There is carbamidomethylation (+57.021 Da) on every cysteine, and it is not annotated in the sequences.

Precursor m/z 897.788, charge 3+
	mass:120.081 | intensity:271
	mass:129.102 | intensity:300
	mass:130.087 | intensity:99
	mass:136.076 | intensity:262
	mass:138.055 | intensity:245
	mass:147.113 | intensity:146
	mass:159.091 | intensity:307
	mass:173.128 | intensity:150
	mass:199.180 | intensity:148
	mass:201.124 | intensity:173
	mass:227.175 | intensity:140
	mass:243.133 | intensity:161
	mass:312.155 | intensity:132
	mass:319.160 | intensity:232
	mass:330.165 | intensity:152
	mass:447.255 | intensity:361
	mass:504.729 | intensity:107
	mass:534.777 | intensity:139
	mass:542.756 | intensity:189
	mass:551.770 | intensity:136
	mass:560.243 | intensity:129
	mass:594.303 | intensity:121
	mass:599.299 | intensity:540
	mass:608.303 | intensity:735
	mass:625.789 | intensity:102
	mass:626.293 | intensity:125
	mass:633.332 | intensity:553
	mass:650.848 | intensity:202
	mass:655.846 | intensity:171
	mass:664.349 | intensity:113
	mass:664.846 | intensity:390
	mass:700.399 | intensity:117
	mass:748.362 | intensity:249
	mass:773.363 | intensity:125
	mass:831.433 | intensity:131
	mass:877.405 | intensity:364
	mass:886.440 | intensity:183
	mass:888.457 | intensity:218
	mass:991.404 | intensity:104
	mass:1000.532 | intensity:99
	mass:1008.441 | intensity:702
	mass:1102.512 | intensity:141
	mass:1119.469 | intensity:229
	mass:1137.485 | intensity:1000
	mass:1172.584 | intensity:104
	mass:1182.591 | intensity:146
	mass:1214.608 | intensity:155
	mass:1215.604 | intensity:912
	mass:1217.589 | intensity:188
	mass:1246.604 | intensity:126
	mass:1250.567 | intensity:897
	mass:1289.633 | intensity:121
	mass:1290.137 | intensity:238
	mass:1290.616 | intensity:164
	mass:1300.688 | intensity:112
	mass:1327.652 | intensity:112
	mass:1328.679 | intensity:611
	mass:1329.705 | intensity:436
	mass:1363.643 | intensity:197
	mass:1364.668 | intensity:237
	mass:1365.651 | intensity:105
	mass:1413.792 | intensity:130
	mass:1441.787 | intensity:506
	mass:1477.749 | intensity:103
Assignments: y1-H2O (129.102), y1-NH3 (130.087), y1 (147.113), imm. W (159.091), a2 (173.128), internal-LL-CO (199.180), b2 (201.124), internal-LL (227.175), internal-Q[+0.9840]L (243.133), b3-H2O (312.155), y3 (319.160), b3 (330.165), y4 (447.255), y8++ (504.729), b10-H2O++ (534.777), y9-H2O++ (560.243), b11-H2O++ (599.299), b11++ (608.303), y10++ (625.789), y10++ isotope (626.293), y5 (633.332), b12-H2O++ (655.846), b12++ (664.846), b6 (700.399), y6 (748.362), b7 (831.433), y7 (877.405), b8 (888.457), y8-NH3 (991.404), y8 (1008.441), y9-H2O (1119.469), y9 (1137.485), y20-H2O++ (1172.584), b11 (1215.604), y10 (1250.567), y22++ (1289.633), y22++ isotope (1290.137), a12 (1300.688), b12 (1328.679), y11 (1363.643), b13 (1441.787)
Hits:
1. ISQ[+0.9840]LTRMGPTELLIEMEDWKGDK, 99%
Modifications: deamidation on Q3
Molecular formula: C117H191N29O39S2
Intensity explained: 76%
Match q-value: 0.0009
Taxon: Homo sapiens
Observed mass: 2690.342 Da
Order taken from the database: L4-R6, P9-E11, G21-D22

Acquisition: The sample was prepared from Homo sapiens. Recorded for this sample: material: L-PRF conditioned medium; extract: conditioned medium, 3 kDa ultrafiltration. For digestion, trypsin was used. The instrument was LTQ Orbitrap Elite, and the fragmentation method was HCD.